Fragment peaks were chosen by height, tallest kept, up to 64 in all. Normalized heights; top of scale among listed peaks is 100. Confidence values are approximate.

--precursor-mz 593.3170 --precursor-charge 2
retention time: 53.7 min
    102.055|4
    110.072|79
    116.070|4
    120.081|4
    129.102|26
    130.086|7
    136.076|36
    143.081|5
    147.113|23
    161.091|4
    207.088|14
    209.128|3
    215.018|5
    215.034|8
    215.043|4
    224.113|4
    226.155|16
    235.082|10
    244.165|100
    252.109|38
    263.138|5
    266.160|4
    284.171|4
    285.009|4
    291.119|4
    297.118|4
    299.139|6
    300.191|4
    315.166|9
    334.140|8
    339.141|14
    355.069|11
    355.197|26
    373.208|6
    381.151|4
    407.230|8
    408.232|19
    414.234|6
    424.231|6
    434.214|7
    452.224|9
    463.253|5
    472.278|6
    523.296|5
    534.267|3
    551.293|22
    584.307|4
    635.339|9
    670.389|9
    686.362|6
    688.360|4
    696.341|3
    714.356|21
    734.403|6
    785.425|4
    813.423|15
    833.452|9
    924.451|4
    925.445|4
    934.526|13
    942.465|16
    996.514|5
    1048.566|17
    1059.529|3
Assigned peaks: 147.113: y1, 244.165: y2, 373.208: y3, 472.278: y4, 635.339: y5, 734.403: y6, 934.526: y8, 1048.566: y9, 252.109: b2, 339.141: b3, 452.224: b4, 551.293: b5, 714.356: b6, 813.423: b7, 942.465: b8, 129.102: y1-H2O, 130.086: y1-NH3, 226.155: y2-H2O, 355.197: y3-H2O, 235.082: b2-NH3, 434.214: b4-H2O, 534.267: b5-NH3, 696.341: b6-H2O, 924.451: b8-H2O, 925.445: b8-NH3, 224.113: a2, 424.231: a4, 523.296: a5, 686.362: a6, 785.425: a7, 584.307: precursor-H2O²⁺, 263.138: int VY, 300.191: int SIV, 315.166: int NSI, 414.234: int NSIV, 463.253: int SIVY, 102.055: imm E, 110.072: imm H, 136.076: imm Y
Shortlist:
1. HNSIVYVEPK (0.99)
Modifications: none | Chemical formula: C54H84N14O16 | Theoretical neutral mass: 1184.6190 Da | Cleavages seen: 9 of 9 | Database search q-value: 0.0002

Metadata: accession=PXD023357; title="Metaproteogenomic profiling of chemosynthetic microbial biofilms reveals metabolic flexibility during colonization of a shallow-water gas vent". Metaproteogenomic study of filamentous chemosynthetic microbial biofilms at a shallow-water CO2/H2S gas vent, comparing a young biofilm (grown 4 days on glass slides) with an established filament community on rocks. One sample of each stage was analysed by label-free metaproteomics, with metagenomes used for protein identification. The sample: organism: microbial mat metagenome (Epsilon- and Gammaproteobacteria); material: filamentous microbial biofilm; setting: shallow-water marine gas vent, about 3 m depth; extract: total protein, Laemmli buffer and urea, in-gel trypsin digest; method: label-free nanoLC-MS/MS, C18, Q Exactive HF, data-dependent acquisition. Digestion was done with trypsin.